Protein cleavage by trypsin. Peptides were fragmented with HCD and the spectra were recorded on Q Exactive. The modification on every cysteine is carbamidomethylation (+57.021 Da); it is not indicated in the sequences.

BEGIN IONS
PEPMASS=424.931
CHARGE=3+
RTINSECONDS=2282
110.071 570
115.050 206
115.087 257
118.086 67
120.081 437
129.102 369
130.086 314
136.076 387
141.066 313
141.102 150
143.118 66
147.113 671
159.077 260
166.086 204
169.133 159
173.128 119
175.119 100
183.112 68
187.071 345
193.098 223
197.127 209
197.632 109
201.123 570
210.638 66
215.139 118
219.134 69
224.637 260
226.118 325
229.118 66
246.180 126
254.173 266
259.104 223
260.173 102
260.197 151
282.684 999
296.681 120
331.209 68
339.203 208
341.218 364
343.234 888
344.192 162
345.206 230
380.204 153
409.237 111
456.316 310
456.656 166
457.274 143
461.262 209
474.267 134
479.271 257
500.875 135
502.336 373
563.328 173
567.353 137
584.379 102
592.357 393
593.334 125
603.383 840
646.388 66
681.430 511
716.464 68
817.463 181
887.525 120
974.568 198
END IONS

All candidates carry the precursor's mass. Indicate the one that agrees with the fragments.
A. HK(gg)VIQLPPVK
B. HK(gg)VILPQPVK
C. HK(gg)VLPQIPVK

C; HK(gg)VLPQIPVK.

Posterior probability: 99%
Peak identities:
147.113: y1 +K
246.180: y2 +V
343.234: y3 +P
456.316: y4 +I
584.379: y5 +Q
681.430: y6 +P
341.218: y6^2+
380.204: b2 +HK(gg)
479.271: b3 +V
592.357: b4 +L
296.681: b4^2+
345.206: b5^2+ +P
817.463: b6 +Q
409.237: b6^2+
129.102: y1-18
130.086: y1-17
567.353: y5-17
461.262: b3-18
339.203: LPQ internal
110.071: H immonium